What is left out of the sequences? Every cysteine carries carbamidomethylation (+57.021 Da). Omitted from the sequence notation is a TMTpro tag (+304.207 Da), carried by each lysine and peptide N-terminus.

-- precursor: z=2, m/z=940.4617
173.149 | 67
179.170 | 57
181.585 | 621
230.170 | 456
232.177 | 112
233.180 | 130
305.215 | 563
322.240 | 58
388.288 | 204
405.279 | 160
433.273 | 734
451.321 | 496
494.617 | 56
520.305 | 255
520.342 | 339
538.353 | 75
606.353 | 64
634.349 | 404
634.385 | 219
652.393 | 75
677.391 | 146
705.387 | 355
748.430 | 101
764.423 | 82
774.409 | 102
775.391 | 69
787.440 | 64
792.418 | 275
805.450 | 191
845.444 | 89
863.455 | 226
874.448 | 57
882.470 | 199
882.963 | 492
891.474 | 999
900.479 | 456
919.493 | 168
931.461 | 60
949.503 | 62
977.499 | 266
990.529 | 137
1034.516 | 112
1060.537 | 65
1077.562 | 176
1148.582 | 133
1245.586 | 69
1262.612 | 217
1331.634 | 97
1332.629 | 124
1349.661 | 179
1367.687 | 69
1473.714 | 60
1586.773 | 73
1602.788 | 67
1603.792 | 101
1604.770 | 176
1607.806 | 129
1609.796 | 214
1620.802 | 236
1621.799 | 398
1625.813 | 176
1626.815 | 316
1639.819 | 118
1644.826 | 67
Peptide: QSNASANGNNS(+79.97)K
Probability correct: 99%
Modifications: phosphorylation on S11 | Molecular formula: C60[13C]14H125N20[15N]4O30P | Calculated mass: 1878.9082 Da | Backbone bonds with an ion: 10 of 11 | Source protein: Protein transport protein Sec61 subunit beta (PF3D7_0821800, C0H4W6) | Residues: 19-30 | Precursor neutral mass: 1878.909 Da | Residues the ladder does not order: none
Ions assigned:
305.22 tag ion
405.28 a1+
433.27 b1+
451.32 y1+
520.31 b2+
520.34 y2-H3PO4+
606.35 a3+
634.35 b3+
634.39 y3-H3PO4+
677.39 a4+
705.39 b4+
748.43 y4-H3PO4+
764.42 a5+
774.41 b5-H2O+
775.39 b5-NH3+
792.42 b5+
805.45 y5-H3PO4+
845.44 b6-H2O+
863.46 b6+
891.47 parent-H3PO4++
919.49 y6-H3PO4+
931.46 parent-H2O++
949.50 a7+
977.50 b7+
990.53 y7-H3PO4+
1034.52 b8+
1077.56 y8-H3PO4+
1245.59 b10-NH3+
1262.61 b10+
1331.63 b11-H3PO4+
1332.63 b11-H3PO4+ 13C

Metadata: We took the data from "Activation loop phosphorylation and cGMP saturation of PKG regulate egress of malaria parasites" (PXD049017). Sample: Plasmodium falciparum 3D7. The study examines how stimulation loop phosphorylation (T695) and cGMP binding regulate the Plasmodium falciparum cGMP-dependent protein kinase PKG during egress. Schizonts from a PKG-GFP control line and rapamycin-treated T695A and T695E mutant lines were synchronised with compound 2, released for 15 minutes, and profiled by TMTpro 18-plex phosphoproteomics. All conditions are mixed in each run. Experimental condition: strain: 3D7; material: schizonts; treatment: compound 2 for 2 h then washout for 15 min; extract: phosphopeptides (SMOAC TiO2 and Fe-NTA), high pH reversed-phase fraction; tmt mix: PKG-GFP control, pkg T695A and pkg T695E lines (rapamycin treated), 3 biological x 2 technical replicates; fraction: 4. Proteolysis: trypsin. Fragment spectra were generated by HCD and measured on Orbitrap Eclipse.